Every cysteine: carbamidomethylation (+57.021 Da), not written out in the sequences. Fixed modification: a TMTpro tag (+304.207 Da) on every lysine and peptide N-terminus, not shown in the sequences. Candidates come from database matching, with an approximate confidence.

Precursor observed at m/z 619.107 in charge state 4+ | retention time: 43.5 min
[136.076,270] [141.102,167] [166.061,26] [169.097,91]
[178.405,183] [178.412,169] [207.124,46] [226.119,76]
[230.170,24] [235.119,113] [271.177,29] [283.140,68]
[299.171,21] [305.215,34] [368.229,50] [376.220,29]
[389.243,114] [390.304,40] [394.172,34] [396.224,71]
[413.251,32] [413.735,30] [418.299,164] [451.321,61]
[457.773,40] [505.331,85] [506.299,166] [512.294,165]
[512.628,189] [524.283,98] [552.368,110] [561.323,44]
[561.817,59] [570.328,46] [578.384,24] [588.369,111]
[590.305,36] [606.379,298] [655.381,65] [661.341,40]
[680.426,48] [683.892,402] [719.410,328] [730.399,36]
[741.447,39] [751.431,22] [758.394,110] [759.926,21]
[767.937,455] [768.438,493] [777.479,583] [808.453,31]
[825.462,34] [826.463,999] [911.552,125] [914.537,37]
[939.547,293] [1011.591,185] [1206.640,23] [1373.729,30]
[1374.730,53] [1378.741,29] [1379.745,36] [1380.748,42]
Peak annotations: b5 at 826.463, y4 at 777.479, y12²⁺ M+1 at 768.438, y12²⁺ at 767.937, y10²⁺ at 683.892, y11²⁺ at 719.410, b3 at 606.379, b6 at 939.547, imm. Y at 136.076, y12³⁺ M+1 at 512.628, y6 at 1011.591, PA-CO internal at 141.102, y6²⁺ at 506.299, y12³⁺ at 512.294, b1 at 418.299, a6 at 911.552, y4²⁺ at 389.243, PH internal at 235.119, b3-H2O at 588.369, y2 at 552.368, PAGGIQ internal at 524.283, PA internal at 169.097, b2 at 505.331, QP internal at 226.119, GIQP internal at 396.224, PAGG internal at 283.140, y9²⁺ at 655.381, y1 at 451.321, y7-NH3²⁺ at 561.817, y3 at 680.426, PH-CO internal at 207.124, y7²⁺ at 570.328, y7-H2O²⁺ at 561.323, a1 at 390.304, y5²⁺ at 457.773, y5 at 914.537, cleaved tag at 305.215, b5-H2O at 808.453, a3 at 578.384, b4-H2O at 751.431, GIQ internal at 299.171
Candidates, best first:
  ISTYGLPAGGIQPHPQTK (confidence 0.99)
Monoisotopic mass: 2472.3986 Da
Bond coverage: 15 of 17
Source protein: CD2-associated protein (CD2AP, Q9Y5K6)
Location: 85-102
Residues whose order the peaks leave open: Y4-G5, G10-I11

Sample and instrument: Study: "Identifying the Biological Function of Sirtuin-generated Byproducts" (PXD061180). Sample species: Homo sapiens. Recorded for this sample: strain: HCT116; material: cell lysate; extract: soluble fraction after 48-58 °C heat gradient; multiplexed treatments: water control, O-acetyl-ADP-ribose, ADP-ribose, nicotinamide, NAD, AMP (1 mM each). The sample was digested using trypsin. The spectra come from Orbitrap Fusion Lumos, and fragmentation was by HCD.